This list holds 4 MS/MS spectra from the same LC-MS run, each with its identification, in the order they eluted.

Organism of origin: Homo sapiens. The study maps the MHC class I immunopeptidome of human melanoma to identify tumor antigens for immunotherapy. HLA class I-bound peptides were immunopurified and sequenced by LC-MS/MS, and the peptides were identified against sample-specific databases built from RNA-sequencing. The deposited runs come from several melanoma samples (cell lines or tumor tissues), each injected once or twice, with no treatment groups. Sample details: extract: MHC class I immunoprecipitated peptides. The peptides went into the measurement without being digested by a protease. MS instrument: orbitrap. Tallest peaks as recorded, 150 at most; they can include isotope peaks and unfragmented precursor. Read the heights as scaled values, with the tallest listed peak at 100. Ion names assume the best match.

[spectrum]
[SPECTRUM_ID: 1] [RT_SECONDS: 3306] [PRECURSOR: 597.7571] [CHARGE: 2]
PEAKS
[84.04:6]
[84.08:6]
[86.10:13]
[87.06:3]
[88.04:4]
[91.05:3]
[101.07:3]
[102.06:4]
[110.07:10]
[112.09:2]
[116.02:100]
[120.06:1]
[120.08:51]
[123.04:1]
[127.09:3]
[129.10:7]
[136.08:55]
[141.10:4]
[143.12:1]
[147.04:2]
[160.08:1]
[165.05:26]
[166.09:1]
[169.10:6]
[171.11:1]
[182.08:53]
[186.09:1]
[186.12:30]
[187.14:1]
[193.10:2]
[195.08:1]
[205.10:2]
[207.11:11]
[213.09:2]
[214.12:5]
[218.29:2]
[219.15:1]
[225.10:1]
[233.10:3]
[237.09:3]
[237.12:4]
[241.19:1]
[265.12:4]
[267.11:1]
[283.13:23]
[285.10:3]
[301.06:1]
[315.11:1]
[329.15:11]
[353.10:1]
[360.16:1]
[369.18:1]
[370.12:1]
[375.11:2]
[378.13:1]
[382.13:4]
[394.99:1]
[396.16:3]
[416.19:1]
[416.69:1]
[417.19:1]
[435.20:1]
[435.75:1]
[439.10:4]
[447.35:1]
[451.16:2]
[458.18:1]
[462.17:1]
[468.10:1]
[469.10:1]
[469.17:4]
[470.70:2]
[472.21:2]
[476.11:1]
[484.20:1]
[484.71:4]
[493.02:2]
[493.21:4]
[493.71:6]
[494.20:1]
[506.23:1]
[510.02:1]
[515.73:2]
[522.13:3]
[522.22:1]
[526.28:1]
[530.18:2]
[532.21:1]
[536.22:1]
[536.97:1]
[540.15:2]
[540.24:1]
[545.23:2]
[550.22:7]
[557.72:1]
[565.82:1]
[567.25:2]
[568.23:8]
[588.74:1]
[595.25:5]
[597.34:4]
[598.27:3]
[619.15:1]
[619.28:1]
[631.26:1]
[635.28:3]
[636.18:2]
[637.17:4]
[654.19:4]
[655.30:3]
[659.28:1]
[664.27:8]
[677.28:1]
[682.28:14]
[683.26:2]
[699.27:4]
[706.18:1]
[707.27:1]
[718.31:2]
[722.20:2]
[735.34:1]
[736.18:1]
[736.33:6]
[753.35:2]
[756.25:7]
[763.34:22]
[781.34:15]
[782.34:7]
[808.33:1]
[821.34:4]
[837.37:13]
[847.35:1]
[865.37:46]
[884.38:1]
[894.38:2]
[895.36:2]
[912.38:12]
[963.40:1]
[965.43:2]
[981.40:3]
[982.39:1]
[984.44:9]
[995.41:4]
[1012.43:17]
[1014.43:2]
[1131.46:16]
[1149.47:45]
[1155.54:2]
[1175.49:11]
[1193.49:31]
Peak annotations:
| m/z | ion |
|---|---|
| 182.08 | y_1 +Y |
| 283.13 | y_2 +T |
| 981.40 | y_8 |
| 214.12 | b_2 +NV |
| 329.15 | b_3 +D |
| 458.18 | b_4 +E |
| 595.25 | b_5 +H |
| 682.28 | b_6 +S |
| 781.34 | b_7 +V |
| 912.38 | b_8 +M |
| 265.12 | y_2-H2O |
| 396.16 | y_3-H2O |
| 360.16 | y_6-H2O++ |
| 963.40 | y_8-H2O |
| 664.27 | b_6-H2O |
| 763.34 | b_7-H2O |
| 894.38 | b_8-H2O |
| 895.36 | b_8-NH3 |
| 995.41 | b_9-H2O |
| 87.06 | a_1 |
| 186.12 | a_2 |
| 753.35 | a_7 |
| 588.74 | prec-H2O++ |
| 382.13 | internal DEH |
| 469.17 | internal DEHS |
| 84.04 | immonium E-H2O |
| 88.04 | immonium D |
| 102.06 | immonium E |
| 110.07 | immonium H |
| 136.08 | immonium Y |
What it could be: {"NVDEHSVMTY": "near certain"}
Chemical formula: C50H75N13O19S
Precursor error: -2.2 ppm
Explained intensity: 33%

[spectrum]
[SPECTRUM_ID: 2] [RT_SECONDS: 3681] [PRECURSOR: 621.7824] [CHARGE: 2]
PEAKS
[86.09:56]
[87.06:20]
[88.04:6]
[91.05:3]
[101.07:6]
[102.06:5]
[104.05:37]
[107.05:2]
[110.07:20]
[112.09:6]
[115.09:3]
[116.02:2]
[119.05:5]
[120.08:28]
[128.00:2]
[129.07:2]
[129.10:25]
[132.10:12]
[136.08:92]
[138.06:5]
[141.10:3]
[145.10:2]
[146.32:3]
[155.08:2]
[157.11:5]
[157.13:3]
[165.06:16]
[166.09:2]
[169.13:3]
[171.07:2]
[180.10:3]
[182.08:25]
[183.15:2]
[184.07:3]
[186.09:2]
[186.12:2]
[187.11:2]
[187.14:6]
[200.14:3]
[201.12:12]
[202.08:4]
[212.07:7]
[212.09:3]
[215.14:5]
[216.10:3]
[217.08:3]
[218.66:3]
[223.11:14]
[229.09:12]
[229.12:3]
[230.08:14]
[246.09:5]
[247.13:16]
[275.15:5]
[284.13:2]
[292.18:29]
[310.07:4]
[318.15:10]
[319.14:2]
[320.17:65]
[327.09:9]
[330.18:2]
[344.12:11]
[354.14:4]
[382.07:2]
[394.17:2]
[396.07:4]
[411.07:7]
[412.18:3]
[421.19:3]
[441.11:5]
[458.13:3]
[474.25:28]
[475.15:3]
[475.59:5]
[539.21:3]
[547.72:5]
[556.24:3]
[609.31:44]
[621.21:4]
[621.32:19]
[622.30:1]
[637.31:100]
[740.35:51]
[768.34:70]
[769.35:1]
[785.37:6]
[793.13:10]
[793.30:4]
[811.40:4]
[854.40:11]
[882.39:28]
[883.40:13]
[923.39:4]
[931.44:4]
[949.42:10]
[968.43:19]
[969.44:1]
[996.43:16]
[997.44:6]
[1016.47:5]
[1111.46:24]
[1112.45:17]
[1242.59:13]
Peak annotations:
| m/z | ion |
|---|---|
| 132.10 | y_1 +L |
| 247.13 | y_2 +D |
| 923.39 | y_8 |
| 320.17 | b_2 +RY |
| 474.25 | b_4 +PG |
| 637.31 | b_5 +Y |
| 768.34 | b_6 +M |
| 882.39 | b_7 +N |
| 996.43 | b_8 +N |
| 1111.46 | b_9 +D |
| 229.12 | y_2-H2O |
| 547.72 | b_9-NH3++ |
| 292.18 | a_2 |
| 609.31 | a_5 |
| 740.35 | a_6 |
| 854.40 | a_7 |
| 155.08 | internal PG |
| 202.08 | internal ND-CO |
| 229.09 | internal NN |
| 230.08 | internal ND |
| 246.09 | internal MN |
| 318.15 | internal YPG |
| 344.12 | internal NND |
| 86.09 | immonium L/I |
| 87.06 | immonium N |
| 88.04 | immonium D |
| 104.05 | immonium M |
| 112.09 | immonium R-NH3 |
| 136.08 | immonium Y |
| 769.35 | b_6 iso1 |
What it could be: {"RYPGYMNNDL": "near certain"}
Chemical formula: C54H79N15O17S
Precursor error: +0.3 ppm
Explained intensity: 63%

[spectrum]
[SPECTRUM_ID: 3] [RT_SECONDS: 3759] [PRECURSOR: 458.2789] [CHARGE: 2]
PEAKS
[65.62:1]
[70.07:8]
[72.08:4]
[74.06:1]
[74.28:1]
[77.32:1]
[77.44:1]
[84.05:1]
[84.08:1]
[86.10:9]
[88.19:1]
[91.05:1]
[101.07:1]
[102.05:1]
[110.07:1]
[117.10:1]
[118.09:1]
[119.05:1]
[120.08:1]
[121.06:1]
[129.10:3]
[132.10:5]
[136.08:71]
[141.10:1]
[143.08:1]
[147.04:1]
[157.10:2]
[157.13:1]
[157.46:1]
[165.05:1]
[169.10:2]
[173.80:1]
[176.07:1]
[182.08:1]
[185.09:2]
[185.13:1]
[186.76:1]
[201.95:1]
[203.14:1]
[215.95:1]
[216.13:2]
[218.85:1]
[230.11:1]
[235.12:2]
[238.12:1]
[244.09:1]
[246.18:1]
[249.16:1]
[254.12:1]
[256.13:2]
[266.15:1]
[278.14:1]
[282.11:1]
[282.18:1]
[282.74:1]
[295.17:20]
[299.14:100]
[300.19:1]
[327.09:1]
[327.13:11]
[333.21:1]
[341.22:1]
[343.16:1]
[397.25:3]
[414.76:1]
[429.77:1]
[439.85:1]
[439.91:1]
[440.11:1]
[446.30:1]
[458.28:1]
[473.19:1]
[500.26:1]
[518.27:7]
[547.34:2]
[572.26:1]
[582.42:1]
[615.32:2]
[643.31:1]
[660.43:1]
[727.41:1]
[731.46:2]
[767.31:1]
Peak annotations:
| m/z | ion |
|---|---|
| 118.09 | y_1 +V |
| 246.18 | y_2 +K |
| 333.21 | y_3 +S |
| 446.30 | y_4 +I |
| 547.34 | y_5 +T |
| 660.43 | y_6 +L |
| 731.46 | y_7 +A |
| 414.76 | y_8++ +P |
| 185.09 | b_2 +SP |
| 256.13 | b_3 +A |
| 238.12 | b_3-H2O |
| 157.10 | a_2 |
| 458.28 | prec++ |
| 70.07 | immonium P |
| 72.08 | immonium V |
| 74.06 | immonium T |
| 84.08 | immonium K-NH3 |
| 86.10 | immonium L/I |
What it could be: {"SPALTISKV": "very likely"}
Chemical formula: C41H74N10O13
Precursor error: -0.5 ppm
Explained intensity: 13%

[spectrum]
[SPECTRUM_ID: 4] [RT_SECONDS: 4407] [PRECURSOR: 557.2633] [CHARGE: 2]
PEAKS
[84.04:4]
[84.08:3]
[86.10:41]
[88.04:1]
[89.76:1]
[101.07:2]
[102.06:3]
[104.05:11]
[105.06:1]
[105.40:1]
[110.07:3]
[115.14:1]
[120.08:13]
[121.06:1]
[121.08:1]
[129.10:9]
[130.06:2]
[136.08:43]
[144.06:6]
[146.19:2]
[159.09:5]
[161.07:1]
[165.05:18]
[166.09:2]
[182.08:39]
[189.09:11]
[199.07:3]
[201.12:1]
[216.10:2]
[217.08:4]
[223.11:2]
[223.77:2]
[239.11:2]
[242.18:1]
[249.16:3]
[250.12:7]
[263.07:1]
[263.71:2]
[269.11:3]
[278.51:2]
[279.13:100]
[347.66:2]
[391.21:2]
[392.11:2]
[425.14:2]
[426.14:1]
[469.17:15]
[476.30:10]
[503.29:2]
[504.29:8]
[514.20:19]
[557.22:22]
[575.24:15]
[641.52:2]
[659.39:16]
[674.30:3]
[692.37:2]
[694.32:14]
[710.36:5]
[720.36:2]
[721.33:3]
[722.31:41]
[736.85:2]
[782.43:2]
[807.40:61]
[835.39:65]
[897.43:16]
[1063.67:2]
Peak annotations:
| m/z | ion |
|---|---|
| 182.08 | y_1 +Y |
| 279.13 | y_2 +P |
| 782.43 | y_6 |
| 217.08 | b_2 +DT |
| 575.24 | b_5 +DSR |
| 722.31 | b_6 +F |
| 835.39 | b_7 +I |
| 199.07 | b_2-H2O |
| 88.04 | a_1 |
| 189.09 | a_2 |
| 694.32 | a_6 |
| 807.40 | a_7 |
| 391.21 | internal SRF |
| 504.29 | internal SRFI |
| 86.10 | immonium L/I |
| 120.08 | immonium F |
| 136.08 | immonium Y |
| 121.08 | immonium F iso1 |
What it could be: {"DTDSRFIPY": "very likely"}
Chemical formula: C50H72N12O17
Precursor error: -1.6 ppm
Explained intensity: 67%